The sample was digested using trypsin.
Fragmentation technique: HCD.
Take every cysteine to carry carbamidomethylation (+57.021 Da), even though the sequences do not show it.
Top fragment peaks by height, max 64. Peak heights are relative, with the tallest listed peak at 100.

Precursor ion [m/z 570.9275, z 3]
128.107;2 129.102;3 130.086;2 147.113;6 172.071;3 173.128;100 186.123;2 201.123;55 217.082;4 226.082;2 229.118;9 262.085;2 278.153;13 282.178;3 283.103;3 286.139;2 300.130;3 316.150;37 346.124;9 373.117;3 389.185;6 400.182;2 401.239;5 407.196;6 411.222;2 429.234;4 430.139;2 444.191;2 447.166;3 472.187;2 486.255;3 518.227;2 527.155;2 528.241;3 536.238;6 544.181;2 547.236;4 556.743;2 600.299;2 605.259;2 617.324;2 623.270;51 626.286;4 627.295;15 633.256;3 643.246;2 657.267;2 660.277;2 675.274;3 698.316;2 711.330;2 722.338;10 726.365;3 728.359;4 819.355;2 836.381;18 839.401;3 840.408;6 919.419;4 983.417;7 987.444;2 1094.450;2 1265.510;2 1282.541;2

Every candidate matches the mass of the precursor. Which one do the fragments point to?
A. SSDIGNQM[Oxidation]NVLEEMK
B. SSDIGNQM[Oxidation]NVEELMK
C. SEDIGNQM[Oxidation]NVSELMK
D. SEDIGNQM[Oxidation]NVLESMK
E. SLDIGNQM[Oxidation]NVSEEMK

E, SLDIGNQM[Oxidation]NVSEEMK. The matched b and y ions number 6 for A, 4 for B, 3 for C, 3 for D and 16 for E.

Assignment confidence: 0.99
Ion assignments:
m/z 147.11: y(1)
m/z 278.15: y(2)
m/z 407.20: y(3)
m/z 536.24: y(4)
m/z 623.27: y(5)
m/z 722.34: y(6)
m/z 836.38: y(7)
m/z 983.42: y(8)
m/z 1282.54: y(11)
m/z 698.32: y(12) 2+
m/z 201.12: b(2)
m/z 316.15: b(3)
m/z 429.23: b(4)
m/z 486.26: b(5)
m/z 600.30: b(6)
m/z 728.36: b(7)
m/z 129.10: y(1)-H2O
m/z 130.09: y(1)-NH3
m/z 389.19: y(3)-H2O
m/z 518.23: y(4)-H2O
m/z 605.26: y(5)-H2O
m/z 819.36: y(7)-NH3
m/z 919.42: y(8)-CH4SO
m/z 1094.45: y(9)-NH3
m/z 547.24: y(9)-H2O 2+
m/z 1265.51: y(11)-NH3
m/z 633.26: y(11)-NH3 2+
m/z 411.22: b(4)-H2O
m/z 711.33: b(7)-NH3
m/z 173.13: a(2)
m/z 401.24: a(4)
m/z 172.07: internal GN
m/z 217.08: internal SE
m/z 229.12: internal LD
m/z 262.09: internal M[Oxidation]N
m/z 286.14: internal DIG
m/z 300.13: internal GNQ
m/z 346.12: internal SEE
m/z 400.18: internal DIGN
m/z 447.17: internal GNQM[Oxidation]